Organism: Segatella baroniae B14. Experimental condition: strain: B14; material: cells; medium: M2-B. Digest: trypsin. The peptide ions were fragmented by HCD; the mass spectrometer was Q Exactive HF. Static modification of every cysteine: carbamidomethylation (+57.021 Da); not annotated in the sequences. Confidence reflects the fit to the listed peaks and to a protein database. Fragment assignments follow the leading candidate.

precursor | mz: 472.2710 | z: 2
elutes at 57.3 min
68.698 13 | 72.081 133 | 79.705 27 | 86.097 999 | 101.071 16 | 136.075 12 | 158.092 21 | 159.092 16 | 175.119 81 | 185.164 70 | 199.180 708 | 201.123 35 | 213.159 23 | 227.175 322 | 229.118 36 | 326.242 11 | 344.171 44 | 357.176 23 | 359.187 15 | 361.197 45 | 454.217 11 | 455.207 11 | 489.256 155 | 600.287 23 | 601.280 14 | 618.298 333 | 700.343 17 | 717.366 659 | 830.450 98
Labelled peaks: 72.081 = immonium V, 86.097 = immonium L/I, 101.071 = immonium Q, 158.092 = y1-NH3, 159.092 = immonium W, 175.119 = y1, 185.164 = int LV-CO, 199.180 = a2, 201.123 = int VE-CO, 213.159 = int LV, 227.175 = b2, 229.118 = int VE, 326.242 = b3, 344.171 = y2-NH3, 357.176 = int VEQ, 359.187 = y5++, 361.197 = y2, 489.256 = y3, 600.287 = y4-H2O, 618.298 = y4, 700.343 = y5-NH3, 717.366 = y5, 830.450 = y6
First choice: LLVEQWR
Confidence in the match: 99%
Modified residues: none | Precursor mass error: -1.3 ppm | Cleavages seen: 6 of 6 | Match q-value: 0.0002 | Source protein: Sialic acid-specific 9-O-acetylesterase (PBR_0354, D8DY05) | Order not fixed by the main ion series: none